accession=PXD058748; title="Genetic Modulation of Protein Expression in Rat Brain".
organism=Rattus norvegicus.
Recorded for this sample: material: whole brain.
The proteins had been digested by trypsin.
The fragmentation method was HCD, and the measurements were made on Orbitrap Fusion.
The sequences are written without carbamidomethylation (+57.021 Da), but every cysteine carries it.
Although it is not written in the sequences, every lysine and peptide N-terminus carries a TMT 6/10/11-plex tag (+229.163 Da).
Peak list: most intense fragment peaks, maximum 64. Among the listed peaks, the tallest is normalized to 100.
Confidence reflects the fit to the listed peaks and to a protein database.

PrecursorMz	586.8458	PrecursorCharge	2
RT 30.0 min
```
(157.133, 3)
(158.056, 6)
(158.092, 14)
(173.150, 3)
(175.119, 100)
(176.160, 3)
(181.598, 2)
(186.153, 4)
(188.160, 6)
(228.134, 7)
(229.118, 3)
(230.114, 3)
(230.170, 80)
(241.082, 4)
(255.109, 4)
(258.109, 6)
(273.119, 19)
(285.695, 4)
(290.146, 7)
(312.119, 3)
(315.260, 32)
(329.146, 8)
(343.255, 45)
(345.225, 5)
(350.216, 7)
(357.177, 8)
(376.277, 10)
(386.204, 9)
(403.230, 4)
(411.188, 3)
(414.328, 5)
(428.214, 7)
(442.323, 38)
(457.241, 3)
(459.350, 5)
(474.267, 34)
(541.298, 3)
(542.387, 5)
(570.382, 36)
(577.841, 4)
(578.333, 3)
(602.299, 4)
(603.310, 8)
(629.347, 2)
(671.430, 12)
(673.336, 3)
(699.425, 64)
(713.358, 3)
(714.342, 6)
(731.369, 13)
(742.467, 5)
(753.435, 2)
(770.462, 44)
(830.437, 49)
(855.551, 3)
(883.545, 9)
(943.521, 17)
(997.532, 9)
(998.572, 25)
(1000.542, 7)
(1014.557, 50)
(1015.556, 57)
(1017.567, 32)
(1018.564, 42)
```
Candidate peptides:
1. LVQEALDR (prob. 0.60)
2. IVQEALDR (prob. 0.40)
Assignments for the first candidate: 175.119 y1+, 230.170 tag ion, 699.425 b4+, 830.437 y7+, 343.255 b1+, 770.462 b5+, 442.323 b2+, 570.382 b3+, 474.267 y4+, 315.260 a1+, 998.572 b7+, 273.119 y2-NH3+, 158.092 y1-NH3+, 731.369 y6+, 671.430 a4+, 883.545 b6+, 386.204 y3-NH3+, 603.310 y5+, 357.177 internal VQE, 329.146 internal QEA, 228.134 internal VQ, 428.214 internal VQEA, 290.146 y2+, 258.109 internal QE, 714.342 y6-NH3+, 742.467 a5+, 414.328 a2+, 542.387 a3+, 577.841 parent-H2O++, 403.230 y3+, 229.118 internal LD, 855.551 a6+, 457.241 y4-NH3+, 578.333 parent-NH3++, 230.114 internal QE-CO, 713.358 y6-H2O+, 753.435 b5-NH3+